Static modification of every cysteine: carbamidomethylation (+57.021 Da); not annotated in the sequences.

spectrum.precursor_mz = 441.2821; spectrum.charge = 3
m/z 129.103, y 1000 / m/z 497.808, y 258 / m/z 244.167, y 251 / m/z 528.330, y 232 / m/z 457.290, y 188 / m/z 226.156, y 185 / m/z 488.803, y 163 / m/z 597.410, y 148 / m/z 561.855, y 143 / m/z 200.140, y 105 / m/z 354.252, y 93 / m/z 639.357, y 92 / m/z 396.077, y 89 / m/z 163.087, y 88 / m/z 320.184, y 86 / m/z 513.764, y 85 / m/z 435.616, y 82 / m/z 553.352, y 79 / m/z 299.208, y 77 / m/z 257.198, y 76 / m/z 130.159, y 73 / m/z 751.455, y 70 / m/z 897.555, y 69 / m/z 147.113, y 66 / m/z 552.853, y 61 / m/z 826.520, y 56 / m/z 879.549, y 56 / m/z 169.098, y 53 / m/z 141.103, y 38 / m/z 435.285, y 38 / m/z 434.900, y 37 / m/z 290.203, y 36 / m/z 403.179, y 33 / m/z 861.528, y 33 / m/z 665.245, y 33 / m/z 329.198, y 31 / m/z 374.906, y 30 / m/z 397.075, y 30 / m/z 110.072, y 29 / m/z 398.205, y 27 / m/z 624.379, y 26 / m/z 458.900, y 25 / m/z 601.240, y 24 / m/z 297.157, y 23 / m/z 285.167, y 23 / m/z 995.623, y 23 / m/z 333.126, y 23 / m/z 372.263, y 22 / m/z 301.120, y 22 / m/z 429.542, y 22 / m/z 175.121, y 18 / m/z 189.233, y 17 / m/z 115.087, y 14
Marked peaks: y1 (147.113) | y2 (244.167) | y3 (372.263) | y5 (597.410) | y5(2+) (299.208) | y8 (826.520) | y9 (897.555) | y10(2+) (497.808) | y11(2+) (561.855) | y11(3+) (374.906) | b2 (200.140) | b6 (553.352) | b7 (624.379) | y1-H2O (129.103) | y2-H2O (226.156) | y3-H2O (354.252) | y9-H2O (879.549) | y10-H2O(2+) (488.803) | y11-H2O(2+) (552.853) | int(PAGA) (297.157) | int(PAGAT) (398.205)
Peptide: AKKPAGATPKKPK
Reliability: confident, 99%
Mods: none
Share of listed intensity explained: 63%
Observed mass: 1320.824 Da

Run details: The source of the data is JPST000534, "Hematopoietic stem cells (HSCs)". The origin of the sample is Mus musculus. Recorded for this sample: material: hematopoietic stem cells. Proteins were digested with trypsin. Mass spectrometer: Orbitrap Fusion Lumos.